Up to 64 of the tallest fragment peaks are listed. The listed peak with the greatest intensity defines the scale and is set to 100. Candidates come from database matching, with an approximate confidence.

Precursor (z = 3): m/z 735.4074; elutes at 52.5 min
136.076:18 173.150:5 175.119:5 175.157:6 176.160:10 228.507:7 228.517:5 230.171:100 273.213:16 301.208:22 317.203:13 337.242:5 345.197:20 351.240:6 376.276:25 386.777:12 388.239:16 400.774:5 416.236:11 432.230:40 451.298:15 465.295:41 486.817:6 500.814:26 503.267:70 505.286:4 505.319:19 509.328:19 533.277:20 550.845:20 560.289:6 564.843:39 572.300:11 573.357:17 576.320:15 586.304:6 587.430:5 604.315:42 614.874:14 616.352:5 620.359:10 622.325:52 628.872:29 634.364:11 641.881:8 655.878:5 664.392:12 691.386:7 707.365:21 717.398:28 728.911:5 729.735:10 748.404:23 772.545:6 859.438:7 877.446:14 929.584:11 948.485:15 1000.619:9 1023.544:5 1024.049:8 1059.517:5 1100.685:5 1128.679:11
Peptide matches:
1) [+229.1629]-K[+229.1629]GGVEAQQAENEEK[+229.1629], 99%
Theoretical neutral mass: 2203.2053 Da | Precursor mass error: -2.2 ppm | Bond coverage: 12 of 13 | From protein: Phosphoserine aminotransferase (SER1, P33330) | Position in protein: 291-304 | Organism: Saccharomyces cerevisiae
Labelled peaks:
230.171 cleaved tag
351.240 b3(2+)
376.276 y1
400.774 b4(2+)
465.295 b5(2+)
500.814 b6(2+)
505.319 y2
564.843 b7(2+)
587.430 b1
616.352 y3-H2O
620.359 b8-NH3(2+)
628.872 b8(2+)
634.364 y3
655.878 b9-NH3(2+)
664.392 b9(2+)
728.911 b10(2+)
729.735 precursor-NH3(3+)
748.404 y4
859.438 y5-H2O
877.446 y5
929.584 b5
948.485 y6
1000.619 b6
1059.517 y7-NH3
1100.685 a7
1128.679 b7

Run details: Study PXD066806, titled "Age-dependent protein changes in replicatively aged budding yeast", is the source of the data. The sample derives from Saccharomyces cerevisiae. Experimental condition: strain: BY4743 (diploid); material: isolated nuclei. The protease here was trypsin. Data acquired on Q Exactive.